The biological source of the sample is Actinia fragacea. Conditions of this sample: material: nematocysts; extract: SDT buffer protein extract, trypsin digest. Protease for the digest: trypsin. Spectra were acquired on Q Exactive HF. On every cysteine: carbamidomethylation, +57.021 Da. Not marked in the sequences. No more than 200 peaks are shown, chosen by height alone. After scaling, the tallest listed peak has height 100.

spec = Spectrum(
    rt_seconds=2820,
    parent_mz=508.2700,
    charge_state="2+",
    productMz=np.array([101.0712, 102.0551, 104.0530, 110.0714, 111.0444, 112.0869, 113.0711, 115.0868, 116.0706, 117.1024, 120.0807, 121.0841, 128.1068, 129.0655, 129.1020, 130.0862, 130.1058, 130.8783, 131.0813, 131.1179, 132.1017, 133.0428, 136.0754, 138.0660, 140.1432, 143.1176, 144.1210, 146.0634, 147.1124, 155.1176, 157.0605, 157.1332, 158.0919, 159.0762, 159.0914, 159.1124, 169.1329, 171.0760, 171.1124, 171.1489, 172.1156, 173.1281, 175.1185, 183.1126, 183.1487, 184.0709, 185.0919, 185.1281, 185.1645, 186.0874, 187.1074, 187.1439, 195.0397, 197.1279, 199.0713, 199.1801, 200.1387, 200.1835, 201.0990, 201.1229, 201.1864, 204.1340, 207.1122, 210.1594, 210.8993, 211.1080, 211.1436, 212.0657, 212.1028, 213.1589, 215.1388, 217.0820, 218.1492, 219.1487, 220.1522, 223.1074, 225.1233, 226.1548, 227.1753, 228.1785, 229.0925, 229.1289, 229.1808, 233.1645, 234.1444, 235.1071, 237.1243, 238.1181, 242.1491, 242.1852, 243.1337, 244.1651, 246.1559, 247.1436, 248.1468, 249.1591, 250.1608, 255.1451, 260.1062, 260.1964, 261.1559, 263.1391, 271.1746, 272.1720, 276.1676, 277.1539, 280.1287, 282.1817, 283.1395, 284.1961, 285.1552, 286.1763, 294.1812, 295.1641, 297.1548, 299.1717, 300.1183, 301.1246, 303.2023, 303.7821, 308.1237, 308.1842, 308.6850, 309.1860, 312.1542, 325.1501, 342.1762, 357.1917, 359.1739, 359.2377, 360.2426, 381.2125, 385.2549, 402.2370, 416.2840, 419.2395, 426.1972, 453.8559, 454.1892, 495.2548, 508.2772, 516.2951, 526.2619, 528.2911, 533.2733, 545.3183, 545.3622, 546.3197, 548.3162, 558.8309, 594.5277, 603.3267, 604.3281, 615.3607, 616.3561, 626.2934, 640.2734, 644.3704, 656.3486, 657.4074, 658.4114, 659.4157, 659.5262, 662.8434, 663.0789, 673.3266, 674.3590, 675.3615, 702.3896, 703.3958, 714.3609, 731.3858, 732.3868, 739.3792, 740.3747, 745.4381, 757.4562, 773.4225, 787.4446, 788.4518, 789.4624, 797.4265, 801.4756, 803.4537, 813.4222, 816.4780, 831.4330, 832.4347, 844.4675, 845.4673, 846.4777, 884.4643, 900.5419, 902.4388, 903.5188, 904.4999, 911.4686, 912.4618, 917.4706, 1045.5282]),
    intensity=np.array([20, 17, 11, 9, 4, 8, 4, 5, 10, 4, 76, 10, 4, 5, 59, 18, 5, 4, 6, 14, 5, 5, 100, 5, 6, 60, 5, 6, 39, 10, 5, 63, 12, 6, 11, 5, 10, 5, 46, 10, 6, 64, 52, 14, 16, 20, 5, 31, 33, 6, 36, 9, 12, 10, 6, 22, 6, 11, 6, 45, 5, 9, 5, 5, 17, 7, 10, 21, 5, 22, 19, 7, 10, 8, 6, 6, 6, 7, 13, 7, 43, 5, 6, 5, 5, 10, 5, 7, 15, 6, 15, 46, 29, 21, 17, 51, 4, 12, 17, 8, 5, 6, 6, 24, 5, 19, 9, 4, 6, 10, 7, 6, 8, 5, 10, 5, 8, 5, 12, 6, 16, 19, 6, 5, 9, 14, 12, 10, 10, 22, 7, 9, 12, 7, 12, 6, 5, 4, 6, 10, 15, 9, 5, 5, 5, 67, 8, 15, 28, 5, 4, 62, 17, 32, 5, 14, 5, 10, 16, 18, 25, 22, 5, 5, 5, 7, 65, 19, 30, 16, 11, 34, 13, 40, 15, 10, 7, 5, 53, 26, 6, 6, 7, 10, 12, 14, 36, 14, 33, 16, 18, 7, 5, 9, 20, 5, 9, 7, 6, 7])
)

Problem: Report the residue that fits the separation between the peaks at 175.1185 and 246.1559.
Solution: They sit 71.0374 apart, and that matches alanine (A) (residue mass 71.0371).

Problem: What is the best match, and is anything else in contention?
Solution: NNLEWLAR - secure

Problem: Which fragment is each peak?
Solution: 102.0551 is E immonium, 112.0869 is R-NH3 immonium, 158.0919 is y1-NH3, 159.0914 is W immonium, 175.1185 is y1, 201.0990 is a2, 212.0657 is b2-NH3, 229.0925 is b2, 229.1289 is y2-NH3, 246.1559 is y2, 325.1501 is b3-NH3, 342.1762 is b3, 359.2377 is y3, 360.2426 is y3 isotope, 454.1892 is b4-NH3, 528.2911 is y4-NH3, 545.3183 is y4, 546.3197 is y4 isotope, 640.2734 is b5-NH3, 656.3486 is y5-H2O, 674.3590 is y5, 675.3615 is y5 isotope, 787.4446 is y6, 788.4518 is y6 isotope, 789.4624 is y6 2nd isotope, 884.4643 is y7-NH3

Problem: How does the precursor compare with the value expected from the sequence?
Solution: Against the calculated m/z of 508.2696, the error is +0.8 ppm.

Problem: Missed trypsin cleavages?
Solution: Missed cleavages: none.